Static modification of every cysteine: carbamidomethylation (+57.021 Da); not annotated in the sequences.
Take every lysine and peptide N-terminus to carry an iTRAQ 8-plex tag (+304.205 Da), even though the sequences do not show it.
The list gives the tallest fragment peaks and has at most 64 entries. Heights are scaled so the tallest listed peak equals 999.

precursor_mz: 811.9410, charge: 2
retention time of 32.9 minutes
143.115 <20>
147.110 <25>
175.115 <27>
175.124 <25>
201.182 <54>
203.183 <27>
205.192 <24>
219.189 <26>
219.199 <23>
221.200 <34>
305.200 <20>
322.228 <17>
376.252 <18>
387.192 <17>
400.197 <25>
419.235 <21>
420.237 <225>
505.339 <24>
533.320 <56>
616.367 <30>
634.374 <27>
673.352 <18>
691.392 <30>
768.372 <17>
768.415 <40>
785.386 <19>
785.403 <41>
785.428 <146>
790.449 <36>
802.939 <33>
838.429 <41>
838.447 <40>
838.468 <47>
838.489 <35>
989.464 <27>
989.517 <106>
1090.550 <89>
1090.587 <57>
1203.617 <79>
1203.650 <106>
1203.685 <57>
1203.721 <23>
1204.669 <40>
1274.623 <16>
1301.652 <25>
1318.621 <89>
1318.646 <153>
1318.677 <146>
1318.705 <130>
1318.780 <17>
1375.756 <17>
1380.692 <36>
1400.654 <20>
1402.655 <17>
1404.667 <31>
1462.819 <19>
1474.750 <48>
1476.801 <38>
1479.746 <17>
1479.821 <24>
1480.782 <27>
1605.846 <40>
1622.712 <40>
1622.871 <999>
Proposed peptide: DLTGFPASLNQR - 90%
Modifications: only the fixed ones | Formula: C64[13C]7H115N20[15N]O22 | Precursor mass error: -3.5 ppm | Matched intensity: 25% | Bonds covered: 5 of 11 | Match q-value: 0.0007 | From protein: Alpha-2-macroglobulin (A2M, A0ABI7YCN6) | Protein positions: 615-626 | Measured neutral mass: 1621.867 Da | Residues whose order the peaks leave open: P6-R12
Peak identities:
400.197,y3-NH3
420.237,b1
533.320,b2
616.367,b3-H2O
634.374,b3
691.392,b4
768.415,y7-NH3
785.428,y7
802.939,precursor-H2O++
838.468,b5
989.517,y9
1090.550,y10
1203.650,y11

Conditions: This sample is of Felis catus origin. Proteins were cut into peptides with trypsin. The measurements were made on TripleTOF 5600.